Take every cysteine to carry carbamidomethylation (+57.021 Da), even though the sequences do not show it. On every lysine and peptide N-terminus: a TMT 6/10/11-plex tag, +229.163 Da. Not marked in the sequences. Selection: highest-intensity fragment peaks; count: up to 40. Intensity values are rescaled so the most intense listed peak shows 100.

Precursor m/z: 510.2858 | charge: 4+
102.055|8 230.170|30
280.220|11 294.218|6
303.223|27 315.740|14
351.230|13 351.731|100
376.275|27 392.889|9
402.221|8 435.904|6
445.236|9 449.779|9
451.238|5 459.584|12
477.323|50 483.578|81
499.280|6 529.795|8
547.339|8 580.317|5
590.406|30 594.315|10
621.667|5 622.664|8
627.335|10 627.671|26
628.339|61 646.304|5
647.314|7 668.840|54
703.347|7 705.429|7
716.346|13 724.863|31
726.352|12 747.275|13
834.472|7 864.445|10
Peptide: KN(+0.98)GRCEEDITK (0.99)
Chemical formula: C77[13C]12H151N20[15N]3O28S
Intensity explained: 65%
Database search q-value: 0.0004
Order taken from the database: G3-E6
Marked peaks: 102.055 imm. E, 230.170 tag ion, 294.218 b1^2+, 351.731 b2^2+, 376.275 y1, 402.221 b6^3+, 445.236 b7^3+, 449.779 b4-NH3^2+, 477.323 y2, 483.578 b8^3+, 529.795 b5-NH3^2+, 590.406 y3, 594.315 b6-NH3^2+, 668.840 y9^2+, 705.429 y4, 716.346 b8-NH3^2+, 724.863 b8^2+, 726.352 y10^2+, 834.472 y5

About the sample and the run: The biological material was derived from Gallus gallus. Experimental condition: strain: specific-pathogen-free chicken; material: bursa of Fabricius; fraction: 5. The peptides come from proteins digested with trypsin. Setup: Q Exactive Plus, HCD.